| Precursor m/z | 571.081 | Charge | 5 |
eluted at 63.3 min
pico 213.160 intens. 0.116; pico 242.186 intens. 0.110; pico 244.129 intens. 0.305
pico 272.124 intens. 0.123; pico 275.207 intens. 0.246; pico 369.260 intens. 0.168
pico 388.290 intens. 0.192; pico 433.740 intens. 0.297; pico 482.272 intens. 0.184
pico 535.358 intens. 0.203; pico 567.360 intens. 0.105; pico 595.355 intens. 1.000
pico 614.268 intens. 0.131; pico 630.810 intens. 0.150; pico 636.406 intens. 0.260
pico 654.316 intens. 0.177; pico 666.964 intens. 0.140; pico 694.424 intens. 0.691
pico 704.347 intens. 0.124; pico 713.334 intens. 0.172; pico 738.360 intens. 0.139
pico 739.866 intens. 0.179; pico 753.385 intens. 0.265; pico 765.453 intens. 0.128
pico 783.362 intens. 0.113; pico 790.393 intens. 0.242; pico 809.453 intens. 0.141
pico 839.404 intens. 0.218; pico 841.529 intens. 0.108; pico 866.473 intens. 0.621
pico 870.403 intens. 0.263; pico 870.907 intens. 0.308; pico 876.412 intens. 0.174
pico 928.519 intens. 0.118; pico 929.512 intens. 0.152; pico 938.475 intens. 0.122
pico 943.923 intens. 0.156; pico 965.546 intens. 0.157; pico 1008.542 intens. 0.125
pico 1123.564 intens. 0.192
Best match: LVRPEVD(+57.02)VM(+15.99)C(+57.02)TAFHDNEETFLKK, 0.90
Formula: C124H195N33O40S2; Monoisotopic mass: 2850.3681 Da; Bonds covered: 18 of 22; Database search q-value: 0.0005; Protein match: Albumin (ALB, P02768); Location: 139-161; Organism: Homo sapiens; Residues the ladder does not order: L1-V2, P4-E5, N16-E17
Peak annotations:
  213.160 b2
  242.186 internal LK
  244.129 internal VD(+57.02)-CO
  272.124 internal VD(+57.02)
  275.207 y2
  369.260 b3
  388.290 y3
  433.740 b7^2
  482.272 internal VRPE
  535.358 y4
  567.360 a5
  595.355 b5
  630.810 y10^2
  636.406 y5
  694.424 b6
  704.347 y11^2
  739.866 y12^2
  765.453 y6
  790.393 y13^2
  866.473 b7
  870.403 y14^2
  870.907 y14^2 iso1
  943.923 y15^2
  965.546 b8
  1008.542 y8
  1123.564 y9

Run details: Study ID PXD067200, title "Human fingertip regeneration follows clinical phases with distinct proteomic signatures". The biological source of the sample is Homo sapiens. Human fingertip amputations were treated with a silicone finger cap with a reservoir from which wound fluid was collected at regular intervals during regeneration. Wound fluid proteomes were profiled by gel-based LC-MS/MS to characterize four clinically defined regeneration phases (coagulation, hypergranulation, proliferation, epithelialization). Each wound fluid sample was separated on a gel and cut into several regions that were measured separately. Sample details: material: wound fluid; clinical group: fingertip amputation wound; treatment: silicone finger cap. Proteolysis: trypsin. Source instrument: Q Exactive HF.